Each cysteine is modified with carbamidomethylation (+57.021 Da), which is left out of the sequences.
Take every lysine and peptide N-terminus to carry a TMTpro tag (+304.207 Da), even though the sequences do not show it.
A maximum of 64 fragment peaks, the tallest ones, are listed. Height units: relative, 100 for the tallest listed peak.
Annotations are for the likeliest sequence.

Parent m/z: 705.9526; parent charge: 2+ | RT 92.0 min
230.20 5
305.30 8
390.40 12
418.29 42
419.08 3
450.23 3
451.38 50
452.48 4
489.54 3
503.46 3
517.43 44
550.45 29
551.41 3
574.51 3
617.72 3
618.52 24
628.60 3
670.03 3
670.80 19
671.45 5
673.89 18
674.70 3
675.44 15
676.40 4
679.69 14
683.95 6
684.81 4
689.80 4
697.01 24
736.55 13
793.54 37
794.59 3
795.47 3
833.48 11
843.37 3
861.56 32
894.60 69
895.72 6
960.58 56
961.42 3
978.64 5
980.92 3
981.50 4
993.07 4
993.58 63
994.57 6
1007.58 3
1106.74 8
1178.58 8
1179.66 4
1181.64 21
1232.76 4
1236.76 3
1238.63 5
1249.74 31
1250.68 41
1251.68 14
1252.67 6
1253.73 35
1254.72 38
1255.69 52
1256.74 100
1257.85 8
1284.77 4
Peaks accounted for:
mz,ion
451.38,y_1
550.45,y_2
736.55,y_3
793.54,y_4
894.60,y_5
993.58,y_6
418.29,b_1
517.43,b_2
618.52,b_3
675.44,b_4
861.56,b_5
960.58,b_6
390.40,a_1
489.54,a_2
833.48,a_5
697.01,p-H2O++
452.48,y_1 isotope
551.41,y_2 isotope
676.40,b_4 isotope
794.59,y_4 isotope
895.72,y_5 isotope
961.42,b_6 isotope
994.57,y_6 isotope
ID: LVTGWVK (confident, 99%)
PTMs: only the fixed ones; Chemical formula: C55[13C]14H113N11[15N]4O15; Calculated monoisotopic mass: 1409.8892 Da; Precursor mass error: +1.0 ppm; Matched intensity: 52%; Bonds covered: 6 of 6; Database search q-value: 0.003; Protein: Isocitrate dehydrogenase [NADP] cytoplasmic (Idh1, O88844); Residues: 120-126; Protein's organism: Mus musculus; Observed mass: 1409.891 Da

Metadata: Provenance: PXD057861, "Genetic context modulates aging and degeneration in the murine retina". Sample: Mus musculus. Sample conditions: material: retina; mixed conditions: nine mouse strains at 4, 12 and 18 months, both sexes, plus pooled carrier channel. Digested with trypsin. The mass spectrometer used was Orbitrap Eclipse, with CID as the fragmentation method. Low-resolution MS/MS; allow 0.5 m/z on fragment masses.